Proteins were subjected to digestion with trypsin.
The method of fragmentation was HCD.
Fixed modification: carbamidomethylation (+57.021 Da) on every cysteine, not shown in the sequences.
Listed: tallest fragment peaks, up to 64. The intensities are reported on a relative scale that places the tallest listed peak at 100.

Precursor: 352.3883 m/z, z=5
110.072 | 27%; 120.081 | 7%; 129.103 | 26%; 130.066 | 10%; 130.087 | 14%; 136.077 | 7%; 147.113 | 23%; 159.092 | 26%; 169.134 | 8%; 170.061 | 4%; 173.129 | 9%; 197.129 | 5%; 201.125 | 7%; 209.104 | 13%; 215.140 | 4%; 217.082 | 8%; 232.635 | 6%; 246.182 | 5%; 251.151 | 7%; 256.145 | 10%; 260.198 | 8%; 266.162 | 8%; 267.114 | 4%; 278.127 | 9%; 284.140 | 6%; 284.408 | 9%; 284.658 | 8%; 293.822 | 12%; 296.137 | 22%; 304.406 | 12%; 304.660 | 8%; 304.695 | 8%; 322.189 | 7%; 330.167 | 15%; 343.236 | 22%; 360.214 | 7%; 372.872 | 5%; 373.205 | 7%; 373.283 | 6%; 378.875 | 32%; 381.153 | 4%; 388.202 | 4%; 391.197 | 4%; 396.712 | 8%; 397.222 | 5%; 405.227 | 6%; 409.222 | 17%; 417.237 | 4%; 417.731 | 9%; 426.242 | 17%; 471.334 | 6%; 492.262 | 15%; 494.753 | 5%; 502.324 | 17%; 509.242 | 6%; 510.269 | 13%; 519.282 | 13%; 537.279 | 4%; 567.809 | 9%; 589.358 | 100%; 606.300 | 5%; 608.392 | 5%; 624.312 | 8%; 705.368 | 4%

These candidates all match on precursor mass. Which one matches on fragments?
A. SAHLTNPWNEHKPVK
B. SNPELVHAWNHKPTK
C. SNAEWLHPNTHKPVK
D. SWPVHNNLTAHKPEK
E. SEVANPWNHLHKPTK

SAHLTNPWNEHKPVK, option A. Matching the b and y ions to the spectrum gives 14 for A, 1 for B, 6 for C, 4 for D and 2 for E.

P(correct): 0.99
Annotation:
immonium H 110.072
y1-H2O 129.103
y1-NH3 130.087
y1 147.113
immonium W 159.092
internal PV-CO 169.134
internal PV 197.129
internal AH 209.104
internal LT 215.140
y2 246.182
internal HL 251.151
internal PW-CO 256.145
internal HK 266.162
b3-H2O 278.127
internal PW 284.140
b3 296.137
y5 2+ 304.695
internal AHL 322.189
y3 343.236
y6-H2O 2+ 360.214
y9 3+ 378.875
internal NEH 381.153
b4 409.222
y7-H2O 2+ 417.237
y7-NH3 2+ 417.731
y7 2+ 426.242
y4 471.334
b5-H2O 492.262
b5 510.269
y8 2+ 519.282
y9 2+ 567.809
b6-H2O 606.300
y5 608.392
b6 624.312